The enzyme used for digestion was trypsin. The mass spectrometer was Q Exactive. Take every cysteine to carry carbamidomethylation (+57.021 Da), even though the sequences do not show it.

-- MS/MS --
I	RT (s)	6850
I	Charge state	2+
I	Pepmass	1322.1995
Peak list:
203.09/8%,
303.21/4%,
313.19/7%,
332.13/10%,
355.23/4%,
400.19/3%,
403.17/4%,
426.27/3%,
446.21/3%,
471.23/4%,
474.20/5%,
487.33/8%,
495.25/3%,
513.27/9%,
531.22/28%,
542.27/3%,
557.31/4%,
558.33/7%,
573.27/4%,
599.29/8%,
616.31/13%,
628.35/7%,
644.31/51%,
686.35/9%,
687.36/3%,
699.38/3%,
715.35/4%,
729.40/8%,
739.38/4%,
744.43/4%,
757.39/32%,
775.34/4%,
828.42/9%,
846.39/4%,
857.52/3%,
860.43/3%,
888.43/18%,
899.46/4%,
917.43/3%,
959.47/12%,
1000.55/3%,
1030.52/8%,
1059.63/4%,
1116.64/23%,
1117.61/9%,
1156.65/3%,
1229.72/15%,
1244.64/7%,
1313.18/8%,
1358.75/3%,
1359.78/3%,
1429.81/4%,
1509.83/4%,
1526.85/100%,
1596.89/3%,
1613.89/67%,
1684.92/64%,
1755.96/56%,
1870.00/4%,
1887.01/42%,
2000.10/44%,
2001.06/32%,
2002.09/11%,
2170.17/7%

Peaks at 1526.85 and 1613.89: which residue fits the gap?
Here the gap is 87.04, a match for serine (S) with its residue mass of 87.03.

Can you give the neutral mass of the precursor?
Multiplying (m/z − 1.00728) by 2 gives a neutral mass of 2642.384 Da.

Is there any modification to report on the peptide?
No modifications to list.

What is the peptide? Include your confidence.
AMEAAGILMAASPAELGTTLQEALKR, probability 99%

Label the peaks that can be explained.
m/z 1526.85: y14
m/z 1613.89: y15
m/z 1684.92: y16
m/z 1755.96: y17
m/z 644.31: b7
m/z 2000.10: y19
m/z 1887.01: y18
m/z 757.39: b8
m/z 531.22: b6
m/z 1116.64: y10
m/z 888.43: b9
m/z 1229.72: y11
m/z 616.31: a7
m/z 959.47: b10
m/z 332.13: b3
m/z 203.09: b2
m/z 487.33: y4
m/z 1030.52: b11
m/z 729.40: a8
m/z 1313.18: prec-18(2+)
m/z 2170.17: y21
m/z 313.19: AAGI internal
m/z 474.20: b5
m/z 303.21: y2
m/z 355.23: AGIL internal
m/z 403.17: b4
m/z 744.43: y6
m/z 1059.63: y9
m/z 1429.81: y13
m/z 739.38: b8-18
m/z 1509.83: y14-17
m/z 857.52: y7
m/z 446.21: a5
m/z 1000.55: y19(2+)
m/z 1358.75: y12
m/z 860.43: a9
m/z 1156.65: y23(2+)

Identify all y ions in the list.
y2, y4, y6, y7, y9, y10, y11, y12, y13, y14, y15, y16, y17, y18, y19, y21 and y23.

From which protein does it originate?
Succinate--CoA ligase [ADP-forming] subunit alpha (sucD, Q1D6I8), residues 268 to 293.

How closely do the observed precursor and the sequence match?
The m/z calculates to 1322.1959, so the error is +2.8 ppm.

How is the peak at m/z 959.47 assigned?
m/z 959.47 represents b10, namely the first 10 residues (AMEAAGILMA), charge 1+.